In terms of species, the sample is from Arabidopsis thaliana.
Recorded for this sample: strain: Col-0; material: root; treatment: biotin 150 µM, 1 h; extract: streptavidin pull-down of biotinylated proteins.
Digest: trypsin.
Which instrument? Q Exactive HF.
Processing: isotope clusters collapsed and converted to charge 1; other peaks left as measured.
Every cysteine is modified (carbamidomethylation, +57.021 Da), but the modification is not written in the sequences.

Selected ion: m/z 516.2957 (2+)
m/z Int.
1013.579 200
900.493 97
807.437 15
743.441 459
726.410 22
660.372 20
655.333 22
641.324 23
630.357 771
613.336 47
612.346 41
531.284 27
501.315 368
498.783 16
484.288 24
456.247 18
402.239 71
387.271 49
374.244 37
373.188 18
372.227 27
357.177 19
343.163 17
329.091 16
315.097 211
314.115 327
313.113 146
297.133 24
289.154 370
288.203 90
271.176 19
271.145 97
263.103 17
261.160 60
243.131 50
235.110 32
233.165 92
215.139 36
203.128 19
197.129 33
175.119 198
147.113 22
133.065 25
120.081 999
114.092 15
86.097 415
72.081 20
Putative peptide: (+27.99)-IFLENVIR
P(correct): 0.70
Measured neutral mass: 1030.577 Da
Peaks accounted for:
72.081: immonium V
86.097: immonium L/I
114.092: a1
120.081: immonium F
175.119: y1
261.160: a2
271.145: b2-H2O
271.176: y2-NH3
288.203: y2
289.154: b2
343.163: int ENV
357.177: int LEN
372.227: y6++
374.244: a3
387.271: y3
402.239: b3
456.247: int LENV
484.288: y4-NH3
501.315: y4
531.284: b4
612.346: y5-H2O
613.336: y5-NH3
630.357: y5
726.410: y6-NH3
743.441: y6